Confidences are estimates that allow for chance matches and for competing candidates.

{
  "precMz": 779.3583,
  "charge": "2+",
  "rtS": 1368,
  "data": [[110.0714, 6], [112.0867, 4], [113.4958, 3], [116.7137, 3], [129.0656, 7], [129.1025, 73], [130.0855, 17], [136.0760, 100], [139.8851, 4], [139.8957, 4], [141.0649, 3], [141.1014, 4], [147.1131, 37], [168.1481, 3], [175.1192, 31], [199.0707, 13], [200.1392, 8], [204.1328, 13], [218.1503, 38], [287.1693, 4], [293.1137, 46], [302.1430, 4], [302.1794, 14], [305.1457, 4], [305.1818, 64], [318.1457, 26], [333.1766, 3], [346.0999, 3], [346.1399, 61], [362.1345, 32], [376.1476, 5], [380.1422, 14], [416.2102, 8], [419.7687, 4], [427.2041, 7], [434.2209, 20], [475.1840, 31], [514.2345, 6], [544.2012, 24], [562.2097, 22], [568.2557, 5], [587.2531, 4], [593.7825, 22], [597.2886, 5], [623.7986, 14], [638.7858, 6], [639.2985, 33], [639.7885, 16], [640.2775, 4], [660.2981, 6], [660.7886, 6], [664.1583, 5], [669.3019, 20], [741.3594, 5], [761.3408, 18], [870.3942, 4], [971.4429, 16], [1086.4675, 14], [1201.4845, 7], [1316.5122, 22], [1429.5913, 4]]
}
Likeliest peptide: KLDDDTENLSHDR 0.90
Modifications: none
Elemental formula: C62H100N20O27
Calculated monoisotopic mass: 1556.7067 Da
Error: -3.0 ppm
Cleavages seen: 10 of 12
Source protein: Multiprotein-bridging factor 1b (MBF1B, Q9LXT3)
Residues: 66-78
Species: Arabidopsis thaliana
Precursor neutral mass: 1556.702 Da
Order taken from the database: N8-L9, H11-D12
Fragment annotation:
m/z 175.1192: y1
m/z 1316.5122: y11
m/z 971.4429: y8
m/z 1086.4675: y9
m/z 427.2041: y3
m/z 1201.4845: y10
m/z 514.2345: y4
m/z 110.0714: immonium H
m/z 741.3594: y6
m/z 112.0867: immonium R-NH3
m/z 587.2531: b5
m/z 1429.5913: y12
m/z 870.3942: y7

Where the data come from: The sample derives from Arabidopsis thaliana. The study follows Arabidopsis seed germination over 72 hours, from dry seed through 24, 36, 48, 60 and 72 hours after imbibition. It focuses on the heat-stable proteome, including late embryogenesis abundant proteins, alongside primary metabolites. Three biological replicates per time point were used for proteomics. The sample: strain: Col-0; genotype: wild type; extract: heat-stable protein fraction. The protease used was trypsin. Instrument = Q Exactive HF; fragmentation = HCD.